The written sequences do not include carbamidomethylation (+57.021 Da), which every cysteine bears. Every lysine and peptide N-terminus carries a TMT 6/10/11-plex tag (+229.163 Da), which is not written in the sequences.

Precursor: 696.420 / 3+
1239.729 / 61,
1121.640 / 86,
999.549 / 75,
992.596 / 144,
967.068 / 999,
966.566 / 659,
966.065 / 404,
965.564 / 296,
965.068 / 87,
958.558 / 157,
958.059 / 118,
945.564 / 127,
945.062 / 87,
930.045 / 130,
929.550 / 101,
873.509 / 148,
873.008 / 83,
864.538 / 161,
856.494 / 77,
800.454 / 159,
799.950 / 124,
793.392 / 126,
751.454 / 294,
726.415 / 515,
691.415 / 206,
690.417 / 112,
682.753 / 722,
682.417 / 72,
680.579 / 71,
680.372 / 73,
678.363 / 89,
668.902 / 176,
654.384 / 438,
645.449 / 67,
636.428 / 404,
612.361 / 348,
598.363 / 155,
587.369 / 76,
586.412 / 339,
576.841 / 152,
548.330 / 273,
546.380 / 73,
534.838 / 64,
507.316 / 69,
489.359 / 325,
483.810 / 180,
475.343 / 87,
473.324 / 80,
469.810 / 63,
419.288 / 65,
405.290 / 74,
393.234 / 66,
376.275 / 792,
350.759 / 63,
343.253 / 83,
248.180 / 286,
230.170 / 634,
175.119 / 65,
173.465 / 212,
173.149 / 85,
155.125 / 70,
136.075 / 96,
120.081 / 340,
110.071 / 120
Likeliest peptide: IKHEEGALDFLK - 0.99
Monoisotopic mass: 2086.2395 Da | Cleavages seen: 11 of 11 | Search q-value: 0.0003 | Species: Chaetomium thermophilum | Neutral mass: 2086.238 Da | Order not fixed by the main ion series: none
Peaks accounted for: 376.275 y1 | 230.170 tag ion | 726.415 b9 2+ | 636.428 y3 | 612.361 b7 2+ | 120.081 imm F | 489.359 y2 | 751.454 y4 | 548.330 b5 2+ | 483.810 b4 2+ | 668.902 b8 2+ | 864.538 y5 | 800.454 b10 2+ M+1 | 576.841 b6 2+ | 873.509 y11 2+ M+1 | 992.596 y7 | 799.950 b10 2+ | 110.071 imm H | 690.417 precursor-H2O 3+ | 1121.640 y8 | 343.253 b1 | 873.008 y11 2+ | 856.494 b11 2+ | 419.288 b3 2+ | 350.759 b2 2+

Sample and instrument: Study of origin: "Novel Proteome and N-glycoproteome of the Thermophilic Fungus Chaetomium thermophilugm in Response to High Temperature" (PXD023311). Derived from Thermochaetoides thermophila. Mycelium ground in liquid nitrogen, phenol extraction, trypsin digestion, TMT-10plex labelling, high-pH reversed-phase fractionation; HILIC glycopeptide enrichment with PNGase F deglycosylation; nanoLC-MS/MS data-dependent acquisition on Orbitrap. For digestion, trypsin was used. MS2 spectra: HCD, acquired on Q Exactive Plus.